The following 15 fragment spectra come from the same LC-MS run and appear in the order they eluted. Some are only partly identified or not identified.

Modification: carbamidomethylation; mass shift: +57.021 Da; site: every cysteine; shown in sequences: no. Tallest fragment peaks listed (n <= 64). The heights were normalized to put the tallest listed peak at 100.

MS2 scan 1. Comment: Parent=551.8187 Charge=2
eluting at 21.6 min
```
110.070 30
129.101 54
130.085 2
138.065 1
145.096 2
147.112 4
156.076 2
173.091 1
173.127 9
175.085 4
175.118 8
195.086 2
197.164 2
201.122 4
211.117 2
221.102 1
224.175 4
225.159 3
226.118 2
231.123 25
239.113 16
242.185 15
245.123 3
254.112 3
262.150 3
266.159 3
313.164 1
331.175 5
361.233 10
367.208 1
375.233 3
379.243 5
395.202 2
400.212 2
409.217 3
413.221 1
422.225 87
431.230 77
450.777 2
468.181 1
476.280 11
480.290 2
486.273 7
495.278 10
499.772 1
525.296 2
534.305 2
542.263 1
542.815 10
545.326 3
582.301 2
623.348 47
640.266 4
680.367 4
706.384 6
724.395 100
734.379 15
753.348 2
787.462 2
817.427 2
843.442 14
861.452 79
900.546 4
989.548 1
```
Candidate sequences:
  LKHTFTISR	99%
Assignments: 175.12 y1, 262.15 y2, 375.23 y3, 476.28 y4, 623.35 y5, 724.40 y6, 861.45 y7, 431.23 y7²⁺, 989.55 y8, 495.28 y8²⁺, 242.19 b2, 379.24 b3, 480.29 b4, 245.12 y2-NH3, 706.38 y6-H2O, 843.44 y7-H2O, 422.23 y7-H2O²⁺, 486.27 y8-H2O²⁺, 224.18 b2-H2O, 225.16 b2-NH3, 361.23 b3-H2O, 542.82 precursor-H2O²⁺, 173.13 IS-CO internal, 201.12 IS internal, 211.12 HT-CO internal, 221.10 HT-H2O internal, 239.11 HT internal, 266.16 KH internal, 367.21 KHT internal, 110.07 immonium H

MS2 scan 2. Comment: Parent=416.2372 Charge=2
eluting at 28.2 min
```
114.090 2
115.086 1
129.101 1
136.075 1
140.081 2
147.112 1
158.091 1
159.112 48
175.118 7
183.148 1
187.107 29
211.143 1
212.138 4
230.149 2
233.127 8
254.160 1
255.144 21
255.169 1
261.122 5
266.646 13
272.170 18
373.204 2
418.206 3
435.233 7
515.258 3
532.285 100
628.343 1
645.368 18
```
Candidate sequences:
  SVIPYPR	99%
Assignments: 175.12 y1, 272.17 y2, 435.23 y3, 532.29 y4, 266.65 y4²⁺, 645.37 y5, 187.11 b2, 158.09 y1-NH3, 254.16 y2-H2O, 255.14 y2-NH3, 418.21 y3-NH3, 515.26 y4-NH3, 628.34 y5-NH3, 159.11 a2, 183.15 IP-CO internal, 211.14 IP internal, 233.13 PY-CO internal, 261.12 PY internal, 136.08 immonium Y

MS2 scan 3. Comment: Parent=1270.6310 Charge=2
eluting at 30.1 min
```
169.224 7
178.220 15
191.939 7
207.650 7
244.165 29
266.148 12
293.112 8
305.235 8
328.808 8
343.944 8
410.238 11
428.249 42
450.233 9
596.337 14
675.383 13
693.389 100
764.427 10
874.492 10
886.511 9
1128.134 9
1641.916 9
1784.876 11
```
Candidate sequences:
  IKYEEFKNEM[+15.9949]TTVFAPPAPSPK	60%
  anything else	40%
Assignments: 244.17 y2, 428.25 y4, 596.34 y6, 693.39 y7, 764.43 y8, 410.24 y4-H2O, 675.38 y7-H2O, 266.15 APP internal, 293.11 YE internal, 450.23 PPAPS internal

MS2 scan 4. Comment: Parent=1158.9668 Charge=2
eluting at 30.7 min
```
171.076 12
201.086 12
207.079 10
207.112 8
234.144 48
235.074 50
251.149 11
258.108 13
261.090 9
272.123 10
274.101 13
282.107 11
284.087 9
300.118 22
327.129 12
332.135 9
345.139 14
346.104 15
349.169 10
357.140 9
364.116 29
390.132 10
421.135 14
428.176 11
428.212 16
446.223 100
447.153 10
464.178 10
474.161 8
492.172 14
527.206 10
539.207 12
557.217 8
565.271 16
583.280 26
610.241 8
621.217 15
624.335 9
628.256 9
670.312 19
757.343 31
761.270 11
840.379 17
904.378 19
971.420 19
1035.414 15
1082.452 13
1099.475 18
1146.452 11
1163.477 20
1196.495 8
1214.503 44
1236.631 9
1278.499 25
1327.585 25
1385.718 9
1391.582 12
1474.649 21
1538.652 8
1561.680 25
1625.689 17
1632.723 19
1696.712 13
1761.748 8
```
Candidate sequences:
  M[+15.9949]SEGAEASFIDQMM[+15.9949]SSHPDSK	95%
Assignments: 234.14 y2, 349.17 y3, 446.22 y4, 583.28 y5, 670.31 y6, 757.34 y7, 904.38 y8, 1035.41 y9, 1163.48 y10, 1278.50 y11, 1391.58 y12, 1538.65 y13, 1625.69 y14, 1696.71 y15, 235.07 b2, 364.12 b3, 421.14 b4, 492.17 b5, 621.22 b6, 428.21 y4-H2O, 565.27 y5-H2O, 840.38 y8-CH4SO, 971.42 y9-CH4SO, 1099.48 y10-CH4SO, 1146.45 y10-NH3, 1214.50 y11-CH4SO, 1327.59 y12-CH4SO, 1474.65 y13-CH4SO, 1561.68 y14-CH4SO, 1632.72 y15-CH4SO, 171.08 b2-CH4SO, 300.12 b3-CH4SO, 346.10 b3-H2O, 357.14 b4-CH4SO, 428.18 b5-CH4SO, 474.16 b5-H2O, 557.22 b6-CH4SO, 628.26 b7-CH4SO, 761.27 b8-H2O, 207.08 a2, 464.18 a5, 201.09 AE internal, 258.11 EGA internal, 272.12 AEA internal, 274.10 SEG internal, 345.14 SEGA internal

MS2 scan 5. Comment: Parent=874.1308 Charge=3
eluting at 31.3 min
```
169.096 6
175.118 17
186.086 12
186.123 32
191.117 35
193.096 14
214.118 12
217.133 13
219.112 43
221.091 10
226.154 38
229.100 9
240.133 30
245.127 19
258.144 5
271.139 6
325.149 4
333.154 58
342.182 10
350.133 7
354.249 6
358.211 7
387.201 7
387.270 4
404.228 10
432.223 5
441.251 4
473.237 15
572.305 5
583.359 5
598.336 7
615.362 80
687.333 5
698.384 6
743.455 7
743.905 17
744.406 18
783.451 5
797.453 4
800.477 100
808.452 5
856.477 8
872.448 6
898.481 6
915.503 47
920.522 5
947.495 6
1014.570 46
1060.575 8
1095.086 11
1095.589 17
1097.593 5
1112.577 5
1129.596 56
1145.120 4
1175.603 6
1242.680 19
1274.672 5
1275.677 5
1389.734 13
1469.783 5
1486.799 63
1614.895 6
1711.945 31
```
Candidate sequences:
  FANVGYEKPKPFIDVDGKPMIVR	99%
Assignments: 175.12 y1, 387.27 y3, 615.36 y5, 743.46 y6, 800.48 y7, 915.50 y8, 1014.57 y9, 1129.60 y10, 1242.68 y11, 1486.80 y13, 743.91 y13²⁺, 1614.90 y14, 1711.95 y15, 856.48 y15²⁺, 920.52 y16²⁺, 1095.09 y19²⁺, 219.11 b2, 333.15 b3, 432.22 b4, 598.34 y5-NH3, 783.45 y7-NH3, 898.48 y8-NH3, 1112.58 y10-NH3, 1469.78 y13-NH3, 191.12 a2, 404.23 a4, 186.09 AN internal, 186.12 GK internal, 193.10 GY-CO internal, 214.12 NV internal, 217.13 PF-CO internal, 221.09 GY internal, 226.15 KP internal, 229.10 PM internal, 240.13 EK-H2O internal, 245.13 PF internal, 258.14 EK internal, 271.14 NVG internal, 342.18 PMI internal, 350.13 GYE internal, 354.25 KPK internal, 358.21 PFI internal, 441.25 PMIV internal, 473.24 PFID internal, 572.31 PFIDV internal, 583.36 PKPFI internal, 687.33 PFIDVD internal, 698.38 PKPFID internal, 744.41 y13²⁺ 13C, 1095.59 y19²⁺ 13C

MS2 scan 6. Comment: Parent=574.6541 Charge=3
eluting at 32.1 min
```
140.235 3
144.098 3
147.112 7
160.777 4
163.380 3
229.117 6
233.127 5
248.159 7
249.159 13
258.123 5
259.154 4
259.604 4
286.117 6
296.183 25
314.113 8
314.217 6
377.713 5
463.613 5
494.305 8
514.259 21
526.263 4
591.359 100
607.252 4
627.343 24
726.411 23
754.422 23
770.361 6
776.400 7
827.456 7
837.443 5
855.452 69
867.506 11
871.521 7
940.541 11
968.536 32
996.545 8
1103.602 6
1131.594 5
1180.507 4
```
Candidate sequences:
  IDQAQVVIYLFDGLK	65%
  anything else	35%
Assignments: 147.11 y1, 855.45 y7, 968.54 y8, 229.12 b2, 754.42 b7, 867.51 b8, 837.44 y7-H2O, 726.41 a7

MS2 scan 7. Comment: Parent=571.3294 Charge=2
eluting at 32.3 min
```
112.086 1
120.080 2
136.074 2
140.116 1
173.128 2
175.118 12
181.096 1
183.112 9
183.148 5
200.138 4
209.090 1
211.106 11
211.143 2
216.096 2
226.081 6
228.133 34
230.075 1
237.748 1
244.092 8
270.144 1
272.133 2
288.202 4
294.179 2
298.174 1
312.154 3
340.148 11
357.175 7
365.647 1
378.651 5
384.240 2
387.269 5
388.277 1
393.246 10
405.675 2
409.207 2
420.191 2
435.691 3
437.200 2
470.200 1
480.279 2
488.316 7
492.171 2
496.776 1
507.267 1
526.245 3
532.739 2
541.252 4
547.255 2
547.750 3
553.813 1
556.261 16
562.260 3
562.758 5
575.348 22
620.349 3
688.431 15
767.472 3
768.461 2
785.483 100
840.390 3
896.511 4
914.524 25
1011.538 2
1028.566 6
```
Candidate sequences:
  LNEPLSTVIR	99%
Assignments: 175.12 y1, 288.20 y2, 387.27 y3, 488.32 y4, 575.35 y5, 688.43 y6, 785.48 y7, 393.25 y7²⁺, 914.52 y8, 1028.57 y9, 228.13 b2, 357.18 b3, 767.47 y7-H2O, 768.46 y7-NH3, 384.24 y7-H2O²⁺, 896.51 y8-H2O, 1011.54 y9-NH3, 211.11 b2-NH3, 340.15 b3-NH3, 437.20 b4-NH3, 200.14 a2, 183.15 PL-CO internal, 211.14 PL internal, 216.10 NE-CO internal, 226.08 NE-H2O internal, 244.09 NE internal, 298.17 PLS internal, 112.09 immonium R-NH3

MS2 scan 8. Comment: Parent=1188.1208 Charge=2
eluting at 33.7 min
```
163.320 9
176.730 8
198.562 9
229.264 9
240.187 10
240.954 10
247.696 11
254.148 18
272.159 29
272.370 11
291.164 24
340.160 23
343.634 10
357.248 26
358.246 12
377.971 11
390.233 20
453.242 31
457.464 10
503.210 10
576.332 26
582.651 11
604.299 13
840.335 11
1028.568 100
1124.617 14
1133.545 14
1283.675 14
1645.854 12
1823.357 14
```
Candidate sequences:
  ITGIVSDDKGM[+15.9949]TIPGANISVVGSK	90%
Assignments: 291.16 y3, 390.23 y4, 576.33 y6, 1028.57 y11, 272.16 b3, 1133.55 b11, 1124.62 y12-NH3, 254.15 b3-H2O, 1283.68 b13-CH4SO, 340.16 PGAN internal, 453.24 PGANI internal

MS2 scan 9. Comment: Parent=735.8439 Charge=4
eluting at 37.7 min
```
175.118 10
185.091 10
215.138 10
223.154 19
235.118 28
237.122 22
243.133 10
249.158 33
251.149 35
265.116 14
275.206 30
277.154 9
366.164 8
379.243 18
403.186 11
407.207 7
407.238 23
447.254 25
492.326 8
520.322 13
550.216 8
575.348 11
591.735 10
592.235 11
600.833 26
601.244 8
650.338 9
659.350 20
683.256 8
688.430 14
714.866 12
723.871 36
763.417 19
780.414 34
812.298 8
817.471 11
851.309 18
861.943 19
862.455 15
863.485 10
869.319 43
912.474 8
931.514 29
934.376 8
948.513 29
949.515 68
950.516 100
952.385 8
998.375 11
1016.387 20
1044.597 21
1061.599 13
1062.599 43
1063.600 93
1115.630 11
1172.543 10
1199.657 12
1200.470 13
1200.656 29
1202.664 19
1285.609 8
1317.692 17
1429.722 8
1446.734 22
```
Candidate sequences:
  HPWM[+15.9949]DEGFTTYIEDSALNELKGDKK	99%
Assignments: 275.21 y2, 447.25 y4, 575.35 y5, 688.43 y6, 817.47 y7, 931.51 y8, 1044.60 y9, 1115.63 y10, 1202.66 y11, 1317.69 y12, 659.35 y12²⁺, 1446.73 y13, 723.87 y13²⁺, 780.41 y14²⁺, 861.94 y15²⁺, 912.47 y16²⁺, 235.12 b2, 683.26 b5, 812.30 b6, 869.32 b7, 1016.39 b8, 714.87 y13-H2O²⁺, 403.19 b3-H2O, 550.22 b4-H2O, 851.31 b7-H2O, 952.39 b8-CH4SO, 998.38 b8-H2O, 1200.47 b10-H2O, 215.14 IE-CO internal, 237.12 TY-CO internal, 243.13 IE internal, 249.16 YI-CO internal, 265.12 TY internal, 277.15 YI internal, 366.16 TTY internal

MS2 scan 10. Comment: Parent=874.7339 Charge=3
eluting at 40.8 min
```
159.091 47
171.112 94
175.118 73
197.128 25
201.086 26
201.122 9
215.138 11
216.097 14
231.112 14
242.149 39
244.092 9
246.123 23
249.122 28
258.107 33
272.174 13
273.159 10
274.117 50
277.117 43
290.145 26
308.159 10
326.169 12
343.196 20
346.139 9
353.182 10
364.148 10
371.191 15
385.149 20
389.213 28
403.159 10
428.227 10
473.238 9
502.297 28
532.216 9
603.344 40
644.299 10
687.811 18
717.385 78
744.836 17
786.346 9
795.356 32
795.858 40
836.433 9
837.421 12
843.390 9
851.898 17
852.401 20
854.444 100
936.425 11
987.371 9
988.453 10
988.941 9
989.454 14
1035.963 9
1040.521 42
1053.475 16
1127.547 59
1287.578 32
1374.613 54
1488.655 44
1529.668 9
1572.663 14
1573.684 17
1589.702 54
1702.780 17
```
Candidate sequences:
  LGAEFESWLTNSCSWHNTLVDR	99%
Assignments: 175.12 y1, 290.15 y2, 389.21 y3, 502.30 y4, 603.34 y5, 717.39 y6, 854.44 y7, 1040.52 y8, 1127.55 y9, 1287.58 y10, 644.30 y10²⁺, 1374.61 y11, 687.81 y11²⁺, 1488.66 y12, 744.84 y12²⁺, 1589.70 y13, 795.36 y13²⁺, 1702.78 y14, 851.90 y14²⁺, 988.45 y16²⁺, 171.11 b2, 242.15 b3, 371.19 b4, 836.43 y7-H2O, 837.42 y7-NH3, 786.35 y13-H2O²⁺, 843.39 y14-NH3²⁺, 936.43 y15-NH3²⁺, 353.18 b4-H2O, 343.20 a4, 197.13 LT-H2O internal, 201.09 AE internal, 215.14 LT internal, 216.10 TN internal, 246.12 SW-CO internal, 249.12 EF-CO internal, 258.11 GAE internal, 274.12 SW internal, 277.12 EF internal, 346.14 FES-H2O internal, 364.15 FES internal, 385.15 ESW-H2O internal, 403.16 ESW internal, 159.09 immonium W, 795.86 y13²⁺ 13C, 852.40 y14²⁺ 13C

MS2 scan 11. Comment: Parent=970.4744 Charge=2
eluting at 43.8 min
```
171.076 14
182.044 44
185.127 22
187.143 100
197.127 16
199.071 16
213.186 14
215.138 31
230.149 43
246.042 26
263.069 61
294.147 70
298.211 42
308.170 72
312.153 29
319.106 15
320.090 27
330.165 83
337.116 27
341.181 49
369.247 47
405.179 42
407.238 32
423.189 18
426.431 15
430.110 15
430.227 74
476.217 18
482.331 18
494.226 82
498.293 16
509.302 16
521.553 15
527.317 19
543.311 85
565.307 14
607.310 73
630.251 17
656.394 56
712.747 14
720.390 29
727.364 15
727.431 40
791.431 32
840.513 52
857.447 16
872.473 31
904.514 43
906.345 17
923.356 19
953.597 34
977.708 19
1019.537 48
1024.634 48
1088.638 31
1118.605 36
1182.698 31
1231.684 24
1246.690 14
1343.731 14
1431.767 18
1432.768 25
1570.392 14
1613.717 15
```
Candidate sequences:
  TLDM[+15.9949]GCGTAILAILAEM[+15.9949]K	99%
Assignments: 294.15 y2, 423.19 y3, 494.23 y4, 607.31 y5, 720.39 y6, 791.43 y7, 904.51 y8, 509.30 y9²⁺, 1088.64 y10, 215.14 b2, 330.17 b3, 923.36 b9, 230.15 y2-CH4SO, 405.18 y3-H2O, 430.23 y4-CH4SO, 476.22 y4-H2O, 543.31 y5-CH4SO, 656.39 y6-CH4SO, 727.43 y7-CH4SO, 840.51 y8-CH4SO, 953.60 y9-CH4SO, 1024.63 y10-CH4SO, 1182.70 y12-CH4SO, 197.13 b2-H2O, 312.15 b3-H2O, 630.25 b6-CH4SO, 187.14 a2, 298.21 AIL internal, 319.11 CGT internal, 320.09 DM[+15.9949]G internal, 369.25 AILA internal
Probable second peptide in the scan: GIHVINTPASSSESVAELVFGHLFSGVR/3 at m/z 970.83, with 308.17 b3, 407.24 b4, 565.31 y5, 872.47 y8, 1019.54 y9, 1118.61 y10, 1231.68 y11, 1431.77 y13

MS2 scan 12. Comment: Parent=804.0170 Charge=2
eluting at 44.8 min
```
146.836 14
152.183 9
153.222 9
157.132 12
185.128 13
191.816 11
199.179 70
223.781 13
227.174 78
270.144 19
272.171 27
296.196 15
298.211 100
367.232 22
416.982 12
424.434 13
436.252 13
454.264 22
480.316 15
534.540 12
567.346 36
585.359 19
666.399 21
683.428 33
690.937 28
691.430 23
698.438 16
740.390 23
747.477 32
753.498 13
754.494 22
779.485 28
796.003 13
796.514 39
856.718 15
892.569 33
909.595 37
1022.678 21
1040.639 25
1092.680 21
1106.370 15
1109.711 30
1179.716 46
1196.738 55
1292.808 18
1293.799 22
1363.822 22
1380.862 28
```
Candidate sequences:
  IIALSSLIIALARPR	99%
Assignments: 272.17 y2, 683.43 y6, 796.51 y7, 909.60 y8, 1022.68 y9, 1109.71 y10, 1196.74 y11, 1380.86 y13, 690.94 y13²⁺, 747.48 y14²⁺, 227.17 b2, 298.21 b3, 585.36 b6, 698.44 b7, 666.40 y6-NH3, 779.49 y7-NH3, 892.57 y8-NH3, 1092.68 y10-NH3, 1179.72 y11-NH3, 1292.81 y12-NH3, 480.32 b5-H2O, 567.35 b6-H2O, 199.18 a2, 157.13 IA-CO internal, 185.13 IA internal

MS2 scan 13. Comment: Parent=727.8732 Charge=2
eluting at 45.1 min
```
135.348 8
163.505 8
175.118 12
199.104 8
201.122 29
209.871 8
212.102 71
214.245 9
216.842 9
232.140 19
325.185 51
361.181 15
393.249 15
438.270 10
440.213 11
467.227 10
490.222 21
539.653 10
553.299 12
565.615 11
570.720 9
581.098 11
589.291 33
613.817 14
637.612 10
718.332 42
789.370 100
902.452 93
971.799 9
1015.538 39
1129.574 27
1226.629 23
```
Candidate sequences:
  DLPNLLAEVEEGR	99%
Assignments: 175.12 y1, 232.14 y2, 361.18 y3, 490.22 y4, 589.29 y5, 718.33 y6, 789.37 y7, 902.45 y8, 1015.54 y9, 1129.57 y10, 1226.63 y11, 613.82 y11²⁺, 440.21 b4, 553.30 b5, 201.12 a2, 212.10 PN internal, 325.19 LPN internal, 438.27 LPNL internal

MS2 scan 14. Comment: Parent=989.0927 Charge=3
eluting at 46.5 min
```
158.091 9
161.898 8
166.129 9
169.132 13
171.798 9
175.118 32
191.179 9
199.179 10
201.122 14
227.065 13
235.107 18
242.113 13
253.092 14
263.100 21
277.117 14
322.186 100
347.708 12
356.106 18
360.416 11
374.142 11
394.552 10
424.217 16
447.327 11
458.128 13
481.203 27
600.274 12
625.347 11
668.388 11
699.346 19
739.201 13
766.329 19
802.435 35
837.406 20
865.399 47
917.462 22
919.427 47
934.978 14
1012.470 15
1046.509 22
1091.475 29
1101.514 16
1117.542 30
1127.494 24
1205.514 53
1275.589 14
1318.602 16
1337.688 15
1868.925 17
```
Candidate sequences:
  LDHDLDGVFDFEEDINGDGYVYDFR	99%
Assignments: 175.12 y1, 322.19 y2, 600.27 y4, 699.35 y5, 919.43 y7, 1091.48 y9, 1205.51 y10, 1318.60 y11, 481.20 b4, 766.33 b7, 865.40 b8, 1012.47 b9, 1127.49 b10, 158.09 y1-NH3, 201.12 a2, 837.41 a8, 235.11 FD-CO internal, 253.09 DH internal, 263.10 FD internal, 277.12 FE internal

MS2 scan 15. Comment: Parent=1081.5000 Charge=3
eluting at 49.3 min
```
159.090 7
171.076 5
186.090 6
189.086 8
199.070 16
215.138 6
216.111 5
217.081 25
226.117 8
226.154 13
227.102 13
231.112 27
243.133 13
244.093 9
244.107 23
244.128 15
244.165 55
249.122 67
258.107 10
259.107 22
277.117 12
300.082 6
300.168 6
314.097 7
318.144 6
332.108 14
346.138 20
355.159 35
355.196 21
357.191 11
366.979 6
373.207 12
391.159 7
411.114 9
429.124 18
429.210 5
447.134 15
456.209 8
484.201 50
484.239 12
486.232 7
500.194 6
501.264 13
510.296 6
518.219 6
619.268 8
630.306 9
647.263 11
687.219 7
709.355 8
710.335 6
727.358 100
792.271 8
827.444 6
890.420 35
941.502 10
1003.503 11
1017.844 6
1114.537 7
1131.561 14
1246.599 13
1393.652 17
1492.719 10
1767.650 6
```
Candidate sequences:
  EFSEDDSVGWLEIDKVFDQLYPEQEPK	90%
Assignments: 244.17 y2, 373.21 y3, 501.26 y4, 630.31 y5, 727.36 y6, 890.42 y7, 1003.50 y8, 1131.56 y9, 1246.60 y10, 1393.65 y11, 1492.72 y12, 277.12 b2, 226.15 y2-H2O, 355.20 y3-H2O, 484.24 y4-NH3, 709.36 y6-H2O, 710.34 y6-NH3, 1114.54 y9-NH3, 259.11 b2-H2O, 346.14 b3-H2O, 792.27 b7-H2O, 249.12 a2, 189.09 SE-CO internal, 199.07 SE-H2O internal, 215.14 LE-CO internal, 216.11 GW-CO internal, 217.08 SE internal, 227.10 PE internal, 243.13 LE internal, 244.09 DQ internal, 244.11 GW internal, 244.13 DK internal, 258.11 EQ internal, 300.17 WL internal, 314.10 SED-H2O internal, 332.11 SED internal, 355.16 PEQ internal, 357.19 GWL internal, 391.16 FDQ internal, 429.21 WLE internal, 447.13 SEDD internal, 484.20 PEQE internal, 486.23 GWLE internal, 518.22 YPEQ internal, 159.09 immonium W

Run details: Origin (species): Flavobacterium johnsoniae UW101. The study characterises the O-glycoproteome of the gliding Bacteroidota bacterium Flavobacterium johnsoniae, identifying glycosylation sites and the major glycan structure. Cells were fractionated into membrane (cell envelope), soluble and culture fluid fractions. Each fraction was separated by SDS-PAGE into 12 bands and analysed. Conditions of this sample: strain: UW101; material: soluble fraction; extract: SDS-PAGE gel bands, trypsin digest. Proteolysis was carried out with trypsin. Tandem mass spectra were obtained on Orbitrap Fusion Lumos.